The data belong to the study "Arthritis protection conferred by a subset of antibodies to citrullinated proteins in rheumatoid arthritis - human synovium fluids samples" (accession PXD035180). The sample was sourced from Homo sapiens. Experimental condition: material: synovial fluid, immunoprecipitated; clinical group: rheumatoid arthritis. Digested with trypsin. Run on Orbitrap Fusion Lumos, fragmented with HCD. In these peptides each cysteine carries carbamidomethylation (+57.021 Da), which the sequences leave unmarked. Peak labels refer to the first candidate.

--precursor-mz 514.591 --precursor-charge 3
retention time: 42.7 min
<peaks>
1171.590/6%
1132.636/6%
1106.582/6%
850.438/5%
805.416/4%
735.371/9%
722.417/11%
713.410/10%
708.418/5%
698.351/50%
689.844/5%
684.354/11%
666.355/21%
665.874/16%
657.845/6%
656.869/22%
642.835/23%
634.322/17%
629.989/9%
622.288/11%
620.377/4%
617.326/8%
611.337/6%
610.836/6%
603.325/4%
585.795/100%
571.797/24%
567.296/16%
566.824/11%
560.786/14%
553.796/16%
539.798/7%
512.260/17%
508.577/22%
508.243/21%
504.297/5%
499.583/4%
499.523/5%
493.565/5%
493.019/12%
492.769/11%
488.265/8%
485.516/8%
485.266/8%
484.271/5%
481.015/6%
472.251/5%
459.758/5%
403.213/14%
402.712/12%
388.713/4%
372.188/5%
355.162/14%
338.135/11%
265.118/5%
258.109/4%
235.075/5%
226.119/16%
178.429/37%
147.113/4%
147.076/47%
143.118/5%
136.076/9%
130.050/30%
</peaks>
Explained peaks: b9^2 at 585.795; b11^2 at 698.351; y1 at 147.076; y1-NH3 at 130.050; b8^2 at 512.260; b10^2 at 634.322; y3-NH3 at 355.162; b9-CH4SO at 1106.582; y3 at 372.188; b11-NH3^2 at 689.844; b2 at 235.075; y2-NH3 at 258.109
Peptide call: M(ox)SM(ox)KIRPFFPQQ
Probability: 90%
Intensity explained: 36%
Taxon: Homo sapiens